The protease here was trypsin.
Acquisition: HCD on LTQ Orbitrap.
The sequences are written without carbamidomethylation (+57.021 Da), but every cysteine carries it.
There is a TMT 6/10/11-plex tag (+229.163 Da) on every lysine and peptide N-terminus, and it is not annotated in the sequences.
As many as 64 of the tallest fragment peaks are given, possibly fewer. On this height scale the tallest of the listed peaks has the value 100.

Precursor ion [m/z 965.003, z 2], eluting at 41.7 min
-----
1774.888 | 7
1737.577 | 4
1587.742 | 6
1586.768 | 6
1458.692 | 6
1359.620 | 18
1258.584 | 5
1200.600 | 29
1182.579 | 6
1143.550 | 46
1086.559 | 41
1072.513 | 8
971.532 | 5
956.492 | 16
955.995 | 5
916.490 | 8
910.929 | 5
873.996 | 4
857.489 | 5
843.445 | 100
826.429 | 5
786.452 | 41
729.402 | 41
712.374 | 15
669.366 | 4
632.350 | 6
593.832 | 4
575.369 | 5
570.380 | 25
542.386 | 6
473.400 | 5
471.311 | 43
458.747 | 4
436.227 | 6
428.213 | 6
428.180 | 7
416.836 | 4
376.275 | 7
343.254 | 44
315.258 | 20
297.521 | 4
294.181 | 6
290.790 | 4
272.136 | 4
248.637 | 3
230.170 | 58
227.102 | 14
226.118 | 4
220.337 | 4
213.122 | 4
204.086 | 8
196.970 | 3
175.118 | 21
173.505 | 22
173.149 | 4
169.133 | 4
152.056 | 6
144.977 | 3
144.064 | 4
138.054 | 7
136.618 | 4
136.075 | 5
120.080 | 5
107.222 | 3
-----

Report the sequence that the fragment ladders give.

Since the precursor at m/z 965.003 has charge 2+, its neutral mass is 1927.991 Da.

The y ions, taken from the C-terminus, build up from water plus a proton (19.018):
y1 175.118: +156.100 = R
y3 436.227: +261.109 = tentatively F + N, order unknown
y5 632.350: +196.123 = tentatively P + V, order unknown
y6 729.402: +97.052 = P
y7 843.445: +114.043 = N
y9 1072.513: +229.068 = tentatively D + N, order unknown
y10 1143.550: +71.037 = A
y11 1258.584: +115.034 = D
y12 1359.620: +101.036 = T
y13 1458.692: +99.072 = V
Taking the last y ion from MH+ leaves 470.31 = tentatively L/I + Q, after taking off the terminal +229.16, order unknown

b ladder, read from the N-terminal end, beginning with a proton (1.007):
b1 343.254: +342.247 = L/I with the terminal +229.16
b2 471.311: +128.057 = Q
b3 570.380: +99.069 = V
b5 786.452: +216.072 = tentatively D + T, or E + S, order unknown
b6 857.489: +71.037 = A
b7 971.532: +114.043 = N
b8 1086.559: +115.027 = D
b9 1200.600: +114.041 = N

Result: LQVTDANDNP[gap 196.123][gap 261.109]R, incomplete where a mass is shown. L is written for L/I.

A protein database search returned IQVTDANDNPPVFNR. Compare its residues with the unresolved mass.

196.123 = PV (calculated 196.121)
261.109 = FN (calculated 261.111)
Whole peptide: calculated 1927.995 Da, measured 1927.991.

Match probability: 0.99
Annotated peaks: imm(F) = 120.080, y1 = 175.118, intact tag = 230.170, y2-NH3 = 272.136, PPV internal = 294.181, a1 = 315.258, b1 = 343.254, y3 = 436.227, b2 = 471.311, a3 = 542.386, b3 = 570.380, y5 = 632.350, y6-NH3 = 712.374, y6 = 729.402, b5 = 786.452, y7 = 843.445, b6 = 857.489, p-H2O++ = 955.995, p-NH3++ = 956.492, b7 = 971.532, y9 = 1072.513, b8 = 1086.559, y10 = 1143.550, b9 = 1200.600, y11 = 1258.584, y12 = 1359.620, y13 = 1458.692